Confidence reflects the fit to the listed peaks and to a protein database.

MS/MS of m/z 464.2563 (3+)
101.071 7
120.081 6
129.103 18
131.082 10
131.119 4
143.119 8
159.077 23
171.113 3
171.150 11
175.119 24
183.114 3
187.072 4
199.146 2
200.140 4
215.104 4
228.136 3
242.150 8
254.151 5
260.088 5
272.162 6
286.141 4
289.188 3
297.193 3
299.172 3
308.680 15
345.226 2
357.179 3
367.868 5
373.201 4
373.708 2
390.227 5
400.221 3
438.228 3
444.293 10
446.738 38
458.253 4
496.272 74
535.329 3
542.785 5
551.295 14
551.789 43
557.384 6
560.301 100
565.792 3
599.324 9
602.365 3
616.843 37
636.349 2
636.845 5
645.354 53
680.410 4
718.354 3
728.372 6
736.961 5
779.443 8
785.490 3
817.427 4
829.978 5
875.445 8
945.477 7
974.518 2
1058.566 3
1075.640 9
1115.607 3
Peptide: TGLQVFEGRLDR (high, 99%)
Modifications: none | Formula: C60H99N19O19 | Cleavages seen: 8 of 11 | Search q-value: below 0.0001 | Organism: Nitratidesulfovibrio vulgaris | Observed mass: 1389.747 Da | Residues the ladder does not order: G8-D11
Assigned peaks: imm(Q) = 101.071, imm(F) = 120.081, a2 = 131.082, internal-GL-CO = 143.119, b2 = 159.077, internal-GL = 171.113, y1 = 175.119, internal-EG = 187.072, internal-QV-CO = 200.140, internal-QV = 228.136, internal-LQ = 242.150, b3-H2O = 254.151, b3 = 272.162, internal-GLQ = 299.172, y5 2+ = 308.680, y6 2+ = 373.201, b4 = 400.221, y7-NH3 2+ = 438.228, y7 2+ = 446.738, precursor-H2O 3+ = 458.253, y8 2+ = 496.272, y9-H2O 2+ = 551.295, y9-NH3 2+ = 551.789, y9 2+ = 560.301, y5-NH3 = 599.324, y10 2+ = 616.843, y11-H2O 2+ = 636.349, y11-NH3 2+ = 636.845, y11 2+ = 645.354, y6-NH3 = 728.372, y7-NH3 = 875.445, y8-NH3 = 974.518

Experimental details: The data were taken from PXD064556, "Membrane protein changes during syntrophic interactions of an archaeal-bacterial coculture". Organisms in this study: Nitratidesulfovibrio vulgaris str. Hildenborough and Methanococcus maripaludis S2. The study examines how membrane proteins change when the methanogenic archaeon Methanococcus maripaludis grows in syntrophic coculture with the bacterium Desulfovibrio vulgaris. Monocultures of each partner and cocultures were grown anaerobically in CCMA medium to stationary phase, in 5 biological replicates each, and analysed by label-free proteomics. Experimental condition: material: whole cells; medium: CCMA medium, anaerobic, 37 °C; time: stationary phase. Proteolysis: trypsin. Acquired on Orbitrap Exploris 480 with HCD.